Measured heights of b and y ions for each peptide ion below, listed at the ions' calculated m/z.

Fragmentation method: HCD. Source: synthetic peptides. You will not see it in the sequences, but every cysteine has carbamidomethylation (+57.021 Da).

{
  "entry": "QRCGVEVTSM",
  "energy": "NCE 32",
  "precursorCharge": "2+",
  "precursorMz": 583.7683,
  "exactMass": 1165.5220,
  "moz": [150.058,237.090,338.138,365.669,415.203,465.727,601.287,730.330,829.398,930.446,1017.478],
  "height": [441,817,104,219,207,72,234,1000,492,288,72],
  "ann": ["y1","y2","y3","b6^2","b7^2","b8^2","b5","b6","b7","b8","b9"]
}

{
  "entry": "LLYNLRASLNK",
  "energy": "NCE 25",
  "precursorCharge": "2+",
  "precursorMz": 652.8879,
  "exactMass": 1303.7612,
  "moz": [147.113,227.175,261.156,374.240,390.239,458.272,461.272,466.272,504.282,532.309,539.804,579.835,596.346,617.366,688.410,773.467,801.494,844.504,915.537,931.536,1044.620,1078.600,1158.663,1191.684],
  "height": [337,509,387,106,70,53,60,18,59,88,1000,40,469,46,159,117,122,63,269,161,469,731,452,45],
  "ann": ["y1","b2","y2","y3","b3","y8^2","y4","b8^2","b4","y5","y9^2","b10^2","y10^2","b5","y6","b6","y7","b7","y8","b8","b9","y9","b10","y10"]
}

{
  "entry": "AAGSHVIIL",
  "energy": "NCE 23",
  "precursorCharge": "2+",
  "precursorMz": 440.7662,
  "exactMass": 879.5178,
  "moz": [132.102,143.081,245.186,262.135,318.677,375.219,424.194,523.262,594.397,636.346,738.451,749.430,809.488],
  "height": [490,87,217,15,101,50,28,195,6,1000,96,776,30],
  "ann": ["y1","b2","y2","b6^2","b7^2","b8^2","b5","b6","y5","b7","y7","b8","y8"]
}

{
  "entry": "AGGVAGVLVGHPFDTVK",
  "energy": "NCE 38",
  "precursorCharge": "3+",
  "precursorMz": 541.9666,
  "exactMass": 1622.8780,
  "moz": [129.066,147.113,186.087,246.181,285.156,347.229,353.692,356.193,422.222,450.732,462.256,500.267,512.283,556.809,609.324,634.854,670.372,706.377,843.436,900.457,999.526,1112.610,1211.678,1268.700,1339.737],
  "height": [331,303,566,72,307,171,24,27,71,103,70,166,15,195,81,131,154,1000,127,571,332,184,12,41,17],
  "ann": ["b2","y1","b3","y2","b4","y3","y6^2","b5","y7^2","y8^2","y4","y9^2","b7","y10^2","y5","y12^2","y13^2","y6","y7","y8","y9","y10","y11","y12","y13"]
}

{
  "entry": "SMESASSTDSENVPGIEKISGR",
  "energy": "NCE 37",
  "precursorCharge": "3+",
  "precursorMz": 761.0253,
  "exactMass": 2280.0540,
  "moz": [175.119,219.080,232.140,319.172,348.122,430.253,432.257,435.154,478.780,506.192,528.314,560.352,689.394,750.886,802.478,859.500,956.552,1055.621,1169.664,1298.706,1385.738,1500.765],
  "height": [59,153,34,111,61,36,88,27,181,13,13,121,100,24,21,107,1000,58,73,18,33,32],
  "ann": ["y1","b2","y2","y3","b3","y8^2","y4","b4","y9^2","b5","y10^2","y5","y6","y14^2","y7","y8","y9","y10","y11","y12","y13","y14"]
}

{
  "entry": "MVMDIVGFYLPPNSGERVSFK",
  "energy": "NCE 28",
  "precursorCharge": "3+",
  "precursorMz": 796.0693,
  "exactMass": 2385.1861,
  "moz": [147.113,231.116,362.157,477.184,512.265,560.791,590.268,609.317,665.859,689.336,747.391,820.925,822.447,849.436,898.970,909.479,955.512,1013.026,1078.546,1120.575,1128.080,1217.627,1330.711,1493.775],
  "height": [36,390,40,251,39,72,109,1000,124,44,105,107,46,360,255,50,105,102,240,193,37,978,107,50],
  "ann": ["y1","b2","b3","b4","y9^2","y10^2","b5","y11^2","y12^2","b6","y13^2","y14^2","y7","y15^2","y16^2","y8","y17^2","y18^2","y19^2","y10","y20^2","y11","y12","y13"]
}

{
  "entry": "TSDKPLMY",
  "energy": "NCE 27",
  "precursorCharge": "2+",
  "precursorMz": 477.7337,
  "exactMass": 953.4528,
  "moz": [182.081,189.087,304.114,313.122,321.676,387.197,432.209,523.258,642.346,651.353,766.380,773.386,853.412],
  "height": [1000,249,21,131,20,44,42,136,375,47,329,442,208],
  "ann": ["y1","b2","b3","y2","b6^2","b7^2","b4","y4","b6","y5","y6","b7","y7"]
}

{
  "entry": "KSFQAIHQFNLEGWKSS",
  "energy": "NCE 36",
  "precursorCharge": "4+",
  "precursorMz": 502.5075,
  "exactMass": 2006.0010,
  "moz": [106.050,193.082,216.134,246.134,254.132,282.642,321.177,347.164,363.203,406.724,438.903,470.754,491.261,507.256,534.261,544.288,562.298,564.278,601.309,657.851,693.320,812.441,940.500],
  "height": [422,89,85,44,15,75,461,14,38,87,17,534,80,74,27,961,75,499,1000,211,181,145,22],
  "ann": ["y1","y2","b2","b4^2","y4^2","y5^2","y3","y6^2","b3","b7^2","b11^3","b8^2","b4","y4","y9^2","b9^2","b5","y5","b10^2","b11^2","y6","b7","b8"]
}

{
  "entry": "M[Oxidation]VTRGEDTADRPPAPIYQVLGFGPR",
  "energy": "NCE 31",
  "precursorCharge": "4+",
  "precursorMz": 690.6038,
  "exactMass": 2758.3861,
  "moz": [175.119,247.111,272.172,323.687,329.193,453.703,476.262,505.240,518.782,533.283,537.591,575.286,623.851,624.786,629.640,646.367,690.697,705.349,745.436,757.357,805.351,838.435,862.425,862.432,873.494,927.505,943.957,978.029,1007.986,1036.557,1057.520,1092.463,1142.573,1149.641],
  "height": [39,15,31,26,123,14,155,71,19,823,32,30,18,32,19,788,168,24,352,878,51,58,1000,1000,192,48,307,21,393,94,124,25,26,19],
  "ann": ["y1","b2","y2","y6^2","y3","b8^2","y4","b14^3","y9^2","y5","b15^3","b16^3","y11^2","b11^2","b17^3","y6","y19^3","b19^3","y7","b14^2","b7","y23^3","b16^2","b24^3","y8","y17^2","b17^2","y18^2","b18^2","y9","b19^2","b10","b21^2","y10"]
}

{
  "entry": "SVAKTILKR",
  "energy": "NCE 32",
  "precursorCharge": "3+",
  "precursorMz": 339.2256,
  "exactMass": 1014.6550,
  "moz": [175.119,187.108,258.145,303.214,315.719,379.766,415.285,416.298,529.382,630.430,758.525],
  "height": [713,63,48,156,37,61,57,287,320,1000,68],
  "ann": ["y1","b2","b3","y2","y5^2","y6^2","y7^2","y3","y4","y5","y6"]
}